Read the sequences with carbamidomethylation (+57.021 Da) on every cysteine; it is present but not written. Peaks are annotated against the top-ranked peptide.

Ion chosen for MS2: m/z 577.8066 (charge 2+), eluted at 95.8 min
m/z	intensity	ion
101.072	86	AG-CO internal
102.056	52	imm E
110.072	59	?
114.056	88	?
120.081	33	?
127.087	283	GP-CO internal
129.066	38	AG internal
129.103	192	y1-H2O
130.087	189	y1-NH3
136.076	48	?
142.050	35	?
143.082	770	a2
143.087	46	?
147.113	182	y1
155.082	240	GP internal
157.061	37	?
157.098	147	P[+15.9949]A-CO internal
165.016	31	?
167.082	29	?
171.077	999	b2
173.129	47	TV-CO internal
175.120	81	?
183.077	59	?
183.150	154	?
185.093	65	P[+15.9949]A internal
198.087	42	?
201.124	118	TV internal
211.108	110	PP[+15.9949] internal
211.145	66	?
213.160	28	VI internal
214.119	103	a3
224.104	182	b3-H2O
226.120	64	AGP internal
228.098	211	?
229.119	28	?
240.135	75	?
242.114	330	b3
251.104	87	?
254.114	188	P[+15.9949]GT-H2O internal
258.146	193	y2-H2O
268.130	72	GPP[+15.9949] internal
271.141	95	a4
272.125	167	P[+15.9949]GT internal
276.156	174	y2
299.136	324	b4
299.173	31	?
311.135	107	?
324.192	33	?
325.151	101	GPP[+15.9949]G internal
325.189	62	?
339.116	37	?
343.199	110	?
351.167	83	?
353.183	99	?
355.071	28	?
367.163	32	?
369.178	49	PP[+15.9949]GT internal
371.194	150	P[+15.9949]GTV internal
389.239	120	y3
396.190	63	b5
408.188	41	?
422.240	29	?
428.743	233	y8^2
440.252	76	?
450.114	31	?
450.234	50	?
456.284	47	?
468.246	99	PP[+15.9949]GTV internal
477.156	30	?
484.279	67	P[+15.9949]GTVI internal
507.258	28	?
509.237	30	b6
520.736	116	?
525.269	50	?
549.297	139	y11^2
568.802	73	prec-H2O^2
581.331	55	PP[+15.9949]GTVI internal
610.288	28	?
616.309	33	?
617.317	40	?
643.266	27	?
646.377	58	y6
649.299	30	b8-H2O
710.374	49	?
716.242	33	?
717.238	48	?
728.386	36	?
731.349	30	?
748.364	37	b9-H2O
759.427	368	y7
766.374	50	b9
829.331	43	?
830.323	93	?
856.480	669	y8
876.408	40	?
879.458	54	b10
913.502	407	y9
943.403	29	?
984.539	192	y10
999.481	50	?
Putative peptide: GP[+15.9949]AGPP[+15.9949]GTVIEK
Reliability: 90%
PTMs: oxidation on P2 and oxidation on P6
Calculated monoisotopic mass: 1153.5979 Da
Matched intensity: 74%
Cleavages seen: 9 of 11
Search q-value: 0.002
Stretches of unproven order: G7-V9

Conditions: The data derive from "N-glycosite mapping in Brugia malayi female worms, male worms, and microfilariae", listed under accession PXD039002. The sample comes from Brugia malayi. The sample: material: whole worms; time: adult male; treatment: PNGase F deglycosylation in 18O water; extract: total tryptic peptides (no enrichment). Digestion protease: trypsin. The instrument in this experiment was Q Exactive.